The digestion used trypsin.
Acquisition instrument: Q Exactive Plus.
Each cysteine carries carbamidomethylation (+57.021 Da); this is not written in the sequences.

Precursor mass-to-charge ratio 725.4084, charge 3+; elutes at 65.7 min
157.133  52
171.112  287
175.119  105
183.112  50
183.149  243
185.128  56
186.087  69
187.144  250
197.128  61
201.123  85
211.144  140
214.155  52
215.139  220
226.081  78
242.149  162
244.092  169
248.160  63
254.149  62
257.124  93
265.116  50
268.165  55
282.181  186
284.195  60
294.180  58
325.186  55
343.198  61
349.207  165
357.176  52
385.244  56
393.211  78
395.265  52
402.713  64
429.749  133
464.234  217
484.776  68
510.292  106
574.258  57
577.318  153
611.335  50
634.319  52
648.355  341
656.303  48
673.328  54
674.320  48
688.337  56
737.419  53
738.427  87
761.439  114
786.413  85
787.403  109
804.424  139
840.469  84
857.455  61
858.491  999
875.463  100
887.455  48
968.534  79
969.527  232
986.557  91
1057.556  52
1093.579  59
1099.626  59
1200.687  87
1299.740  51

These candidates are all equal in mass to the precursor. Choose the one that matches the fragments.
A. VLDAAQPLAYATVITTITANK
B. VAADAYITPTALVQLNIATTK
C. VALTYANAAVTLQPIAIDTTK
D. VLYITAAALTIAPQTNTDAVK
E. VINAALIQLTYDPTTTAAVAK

Answer C: VALTYANAAVTLQPIAIDTTK. Count the b and y ions that match: 1 for A, 5 for B, 17 for C, 0 for D and 1 for E.

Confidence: 0.99
Labelled peaks: 157.133 int. AL-28 | 171.112 b2 | 183.112 int. VT-18 | 183.149 int. PI-28 | 185.128 int. AL | 186.087 int. AN | 187.144 int. LT-28 | 197.128 int. LT-18 | 201.123 int. VT | 211.144 int. PI | 214.155 int. LQ-28 | 215.139 int. LT | 242.149 int. LQ | 248.160 y2 | 257.124 int. ANA | 265.116 int. TY | 282.181 int. PIA | 284.195 b3 | 325.186 int. TLQ-18 | 343.198 int. TLQ | 349.207 y3 | 385.244 b4 | 395.265 int. PIAI | 429.749 y8^2+ | 464.234 y4 | 484.776 y9-18^2+ | 510.292 int. PIAID | 577.318 y5 | 611.335 int. PIAIDT | 648.355 y6 | 761.439 y7 | 786.413 b8-18 | 787.403 b8-17 | 804.424 b8 | 857.455 b9-18 | 858.491 y8 | 875.463 b9 | 968.534 y9-18 | 969.527 y9-17 | 986.557 y9 | 1057.556 b11-18 | 1099.626 y10 | 1200.687 y11 | 1299.740 y12